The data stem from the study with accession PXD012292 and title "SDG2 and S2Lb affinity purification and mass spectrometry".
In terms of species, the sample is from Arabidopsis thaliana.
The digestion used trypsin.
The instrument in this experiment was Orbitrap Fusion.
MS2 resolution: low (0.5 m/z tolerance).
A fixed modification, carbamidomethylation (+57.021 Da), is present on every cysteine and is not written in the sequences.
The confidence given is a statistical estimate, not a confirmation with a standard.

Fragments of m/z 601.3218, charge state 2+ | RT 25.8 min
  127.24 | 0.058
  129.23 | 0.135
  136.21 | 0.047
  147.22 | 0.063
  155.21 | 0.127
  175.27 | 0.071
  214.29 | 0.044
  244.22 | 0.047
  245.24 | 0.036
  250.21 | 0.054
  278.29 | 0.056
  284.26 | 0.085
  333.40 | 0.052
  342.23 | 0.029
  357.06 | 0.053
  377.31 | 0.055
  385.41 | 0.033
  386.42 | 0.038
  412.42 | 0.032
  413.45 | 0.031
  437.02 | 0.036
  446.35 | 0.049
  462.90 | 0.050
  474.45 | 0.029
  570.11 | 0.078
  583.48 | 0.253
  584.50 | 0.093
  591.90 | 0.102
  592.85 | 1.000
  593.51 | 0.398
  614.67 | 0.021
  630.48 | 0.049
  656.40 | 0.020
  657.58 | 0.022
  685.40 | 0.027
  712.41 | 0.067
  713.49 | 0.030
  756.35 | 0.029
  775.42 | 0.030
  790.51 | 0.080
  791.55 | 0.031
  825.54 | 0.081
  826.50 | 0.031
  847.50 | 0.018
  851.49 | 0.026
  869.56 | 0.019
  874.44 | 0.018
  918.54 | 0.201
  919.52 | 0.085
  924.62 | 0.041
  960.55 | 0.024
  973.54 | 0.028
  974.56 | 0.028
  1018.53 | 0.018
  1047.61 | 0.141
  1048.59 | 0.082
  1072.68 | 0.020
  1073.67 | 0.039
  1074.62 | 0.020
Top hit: [Delta:H(2)C(2)]-KEQCLALGTR (confidence 0.80); alternatively something unlisted (confidence 0.20)
Peak assignments: 127.24 = a1, 155.21 = b1, 175.27 = y1, 284.26 = b2, 333.40 = y3, 412.42 = b3, 446.35 = y4, 630.48 = y6, 685.40 = b5, 756.35 = b6, 790.51 = y7, 791.55 = y7 13C, 851.49 = b7-H2O, 869.56 = b7, 918.54 = y8, 919.52 = y8 13C, 1047.61 = y9, 1048.59 = y9 13C